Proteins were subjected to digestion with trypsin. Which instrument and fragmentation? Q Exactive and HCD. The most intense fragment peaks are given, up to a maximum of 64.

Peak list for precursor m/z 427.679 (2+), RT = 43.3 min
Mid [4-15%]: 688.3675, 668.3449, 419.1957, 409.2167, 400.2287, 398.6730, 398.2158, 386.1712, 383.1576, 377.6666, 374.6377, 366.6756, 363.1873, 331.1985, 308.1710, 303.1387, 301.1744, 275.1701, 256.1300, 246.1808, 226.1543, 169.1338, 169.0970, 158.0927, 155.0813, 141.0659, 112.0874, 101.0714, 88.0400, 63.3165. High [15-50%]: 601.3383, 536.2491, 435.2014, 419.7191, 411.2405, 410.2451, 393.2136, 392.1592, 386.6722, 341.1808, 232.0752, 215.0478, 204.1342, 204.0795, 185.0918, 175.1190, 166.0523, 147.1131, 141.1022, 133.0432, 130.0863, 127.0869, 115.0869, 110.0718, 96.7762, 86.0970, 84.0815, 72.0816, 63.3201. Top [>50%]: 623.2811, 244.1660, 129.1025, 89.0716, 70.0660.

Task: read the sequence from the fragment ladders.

The neutral mass calculated from the precursor m/z 427.679 and charge 2+ is 853.343 Da.

For the y series, read from the C-terminus and start from water plus a proton (19.018):
y1 147.1131: +128.0953 = K
y2 204.1342: +57.0211 = G
y3 275.1701: +71.0359 = A
y4 435.2014: +160.0313 = C(+57.02)
y5 536.2491: +101.0477 = T
y6 623.2811: +87.0320 = S
From the end of the y ladder to the whole peptide (MH+): 231.07 = a gap that may be A + C(+57.02) (this step gives no order)

These steps get as far as [231.07 Da]STC(+57.02)AGK, leaving the gaps open.

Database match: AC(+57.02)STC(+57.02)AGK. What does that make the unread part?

231.07 Da is AC(+57.02), whose residues add up to 231.068.
Whole peptide: calculated 853.342 Da, measured 853.343.

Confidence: confident
Peaks accounted for:
immonium K-NH3 84.0815
y1-H2O 129.1025
y1-NH3 130.0863
immonium C(cam) 133.0432
y1 147.1131
a2 204.0795
y2 204.1342
b2 232.0752
y3 275.1701
y6-H2O++ 303.1387
y7-H2O++ 383.1576
y7++ 392.1592
y4 435.2014
y5 536.2491
y6 623.2811